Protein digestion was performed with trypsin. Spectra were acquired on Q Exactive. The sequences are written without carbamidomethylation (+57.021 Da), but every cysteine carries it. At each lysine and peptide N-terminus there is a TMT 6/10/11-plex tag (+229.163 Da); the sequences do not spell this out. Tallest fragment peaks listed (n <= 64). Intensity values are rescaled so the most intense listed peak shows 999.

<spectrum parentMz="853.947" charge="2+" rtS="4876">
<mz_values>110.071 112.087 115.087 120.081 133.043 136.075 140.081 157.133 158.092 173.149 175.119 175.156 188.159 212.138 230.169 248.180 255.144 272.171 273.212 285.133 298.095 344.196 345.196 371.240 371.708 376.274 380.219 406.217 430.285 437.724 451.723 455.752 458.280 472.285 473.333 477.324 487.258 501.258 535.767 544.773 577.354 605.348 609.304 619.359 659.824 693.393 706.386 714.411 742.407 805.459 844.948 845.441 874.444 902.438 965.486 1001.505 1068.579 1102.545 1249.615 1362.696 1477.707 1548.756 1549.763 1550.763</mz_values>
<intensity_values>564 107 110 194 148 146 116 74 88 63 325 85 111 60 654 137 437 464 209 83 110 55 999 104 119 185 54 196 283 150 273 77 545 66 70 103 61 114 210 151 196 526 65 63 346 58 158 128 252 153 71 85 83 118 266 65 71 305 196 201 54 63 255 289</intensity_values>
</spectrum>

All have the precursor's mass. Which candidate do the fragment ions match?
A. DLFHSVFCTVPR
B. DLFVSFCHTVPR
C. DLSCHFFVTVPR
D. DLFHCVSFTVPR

Answer: D (DLFHCVSFTVPR).

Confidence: almost certain
Peak labels: 110.071 Imm-H | 112.087 Imm-R-NH3 | 120.081 Imm-F | 133.043 Imm-C(cam) | 158.092 y1-NH3 | 175.119 y1 | 230.169 cleaved tag | 255.144 y2-NH3 | 272.171 y2 | 285.133 internal FH | 298.095 internal HC | 345.196 b1 | 371.240 y3 | 430.285 a2 | 458.280 b2 | 472.285 y4 | 501.258 b6++ | 535.767 b7-H2O++ | 544.773 b7++ | 577.354 a3 | 605.348 b3 | 609.304 b8-H2O++ | 619.359 y5 | 659.824 b9-H2O++ | 706.386 y6 | 714.411 a4 | 742.407 b4 | 805.459 y7 | 844.948 p-H2O++ | 845.441 p-NH3++ | 874.444 a5 | 902.438 b5 | 965.486 y8 | 1001.505 b6 | 1102.545 y9 | 1249.615 y10 | 1362.696 y11